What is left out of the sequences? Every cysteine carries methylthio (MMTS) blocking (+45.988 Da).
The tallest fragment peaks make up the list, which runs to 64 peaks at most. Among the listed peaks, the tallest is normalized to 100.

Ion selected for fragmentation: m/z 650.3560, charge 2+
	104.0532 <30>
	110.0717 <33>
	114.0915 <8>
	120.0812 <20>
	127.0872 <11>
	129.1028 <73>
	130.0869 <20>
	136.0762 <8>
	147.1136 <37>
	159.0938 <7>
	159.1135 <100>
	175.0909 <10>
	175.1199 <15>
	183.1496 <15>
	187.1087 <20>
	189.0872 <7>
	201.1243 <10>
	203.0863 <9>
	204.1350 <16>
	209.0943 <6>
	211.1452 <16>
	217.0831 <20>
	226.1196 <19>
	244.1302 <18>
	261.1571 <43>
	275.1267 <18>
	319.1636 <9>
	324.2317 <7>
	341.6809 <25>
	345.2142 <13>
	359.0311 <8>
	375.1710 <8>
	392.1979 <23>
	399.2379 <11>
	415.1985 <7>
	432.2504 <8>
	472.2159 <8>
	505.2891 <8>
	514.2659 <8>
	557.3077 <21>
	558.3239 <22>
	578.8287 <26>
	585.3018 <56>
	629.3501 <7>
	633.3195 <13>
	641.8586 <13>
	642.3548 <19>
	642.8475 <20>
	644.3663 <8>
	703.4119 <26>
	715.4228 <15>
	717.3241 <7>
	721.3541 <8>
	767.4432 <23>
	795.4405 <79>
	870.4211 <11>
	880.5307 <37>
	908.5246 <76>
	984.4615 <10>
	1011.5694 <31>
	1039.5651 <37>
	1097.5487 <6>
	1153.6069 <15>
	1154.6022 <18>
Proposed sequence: REEGIPLLMNK, probability 99%
Mods: none
Chemical formula: C56H98N16O17S
Error: -3.2 ppm
Bond coverage: 8 of 10
Protein's organism: Saccharomyces cerevisiae
Assigned peaks: y1 at 147.1136 | y2 at 261.1571 | y3 at 392.1979 | y6 at 715.4228 | b3 at 415.1985 | b4 at 472.2159 | b5 at 585.3018 | b6++ at 341.6809 | b7 at 795.4405 | b8 at 908.5246 | b9 at 1039.5651 | b10 at 1153.6069 | y1-H2O at 129.1028 | y1-NH3 at 130.0869 | y2-NH3 at 244.1302 | y3-NH3 at 375.1710 | a5 at 557.3077 | a7 at 767.4432 | a8 at 880.5307 | a9 at 1011.5694 | internal-IPL at 324.2317 | imm M at 104.0532 | b10 isotope at 1154.6022

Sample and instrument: Sample species: Saccharomyces cerevisiae. Digestion protease: trypsin.